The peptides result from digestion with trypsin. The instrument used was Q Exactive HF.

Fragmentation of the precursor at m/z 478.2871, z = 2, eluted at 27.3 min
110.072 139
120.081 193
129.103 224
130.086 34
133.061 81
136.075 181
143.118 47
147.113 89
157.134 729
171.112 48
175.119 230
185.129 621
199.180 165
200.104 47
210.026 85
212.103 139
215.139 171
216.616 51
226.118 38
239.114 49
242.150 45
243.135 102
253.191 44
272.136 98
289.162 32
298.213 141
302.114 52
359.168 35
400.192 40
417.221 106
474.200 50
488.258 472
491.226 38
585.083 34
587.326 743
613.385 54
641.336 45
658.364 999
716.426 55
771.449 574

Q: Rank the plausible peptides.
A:
1. ALLAVAQNR, confident, 99%

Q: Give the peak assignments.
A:
y6 658.364
y5 587.326
a2 157.134
b2 185.129
y7 771.449
y4 488.258
y1 175.119
b3 298.213
y3 417.221
y2-NH3 272.136
internal-AV 171.112
internal-AQ 200.104
internal-AV-CO 143.118
y6-NH3 641.336
internal-AVA 242.150
y3-NH3 400.192
y2 289.162